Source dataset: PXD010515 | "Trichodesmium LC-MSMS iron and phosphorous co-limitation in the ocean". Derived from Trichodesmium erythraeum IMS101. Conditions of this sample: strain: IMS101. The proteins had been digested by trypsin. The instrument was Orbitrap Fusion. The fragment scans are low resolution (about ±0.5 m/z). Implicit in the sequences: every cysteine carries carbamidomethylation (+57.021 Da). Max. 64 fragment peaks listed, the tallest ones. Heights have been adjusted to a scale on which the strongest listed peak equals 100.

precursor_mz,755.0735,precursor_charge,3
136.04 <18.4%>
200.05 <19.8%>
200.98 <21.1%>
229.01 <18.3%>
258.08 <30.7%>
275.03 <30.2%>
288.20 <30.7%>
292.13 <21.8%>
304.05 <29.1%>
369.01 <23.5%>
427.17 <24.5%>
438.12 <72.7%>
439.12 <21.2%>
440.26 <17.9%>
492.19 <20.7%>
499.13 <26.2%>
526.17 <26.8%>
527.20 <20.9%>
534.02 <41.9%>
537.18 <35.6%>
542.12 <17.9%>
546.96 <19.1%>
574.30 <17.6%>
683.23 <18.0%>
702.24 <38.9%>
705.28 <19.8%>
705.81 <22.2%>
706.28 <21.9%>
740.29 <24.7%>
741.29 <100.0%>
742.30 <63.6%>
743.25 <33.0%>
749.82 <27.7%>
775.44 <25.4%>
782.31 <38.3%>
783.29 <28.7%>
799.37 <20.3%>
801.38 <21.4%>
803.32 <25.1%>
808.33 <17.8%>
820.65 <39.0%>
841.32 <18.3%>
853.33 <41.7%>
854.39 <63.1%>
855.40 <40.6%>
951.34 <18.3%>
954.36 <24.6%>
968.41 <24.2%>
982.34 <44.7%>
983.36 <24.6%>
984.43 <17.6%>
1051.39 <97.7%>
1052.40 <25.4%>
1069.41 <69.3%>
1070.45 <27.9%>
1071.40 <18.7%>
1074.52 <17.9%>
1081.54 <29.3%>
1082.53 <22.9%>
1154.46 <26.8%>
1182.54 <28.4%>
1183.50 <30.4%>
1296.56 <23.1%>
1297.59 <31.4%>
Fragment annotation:
imm Y 136.04
a2 200.05
y2-NH3 258.08
y2 275.03
b8 2+ 427.17
y3 438.12
y3 isotope 439.12
b9 2+ 492.19
b4 499.13
b10-H2O 2+ 526.17
y4 537.18
b6 683.23
b13 2+ 705.28
y12 2+ 706.28
y6 741.29
b7 782.31
b8 853.33
y7 854.39
y7 isotope 855.40
a9 954.36
b9 982.34
b9 isotope 983.36
b10-H2O 1051.39
b10-H2O isotope 1052.40
b10 1069.41
b10 isotope 1070.45
y9 1081.54
y9 isotope 1082.53
b11 1182.54
b12 1296.56
Proposed sequence: INDRPSVAESLNLIGFVYQK (near certain)
Calculated mass: 2262.2008 Da
Precursor error: -1.0 ppm
Bonds covered: 13 of 19
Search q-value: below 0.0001
Source protein: Tetratricopeptide TPR_2 (Tery_0607, Q118M3)
Residues: 112-131
Precursor neutral mass: 2262.199 Da
Stretches of unproven order: I1-R4, P5-S6, G15-F16, Q19-K20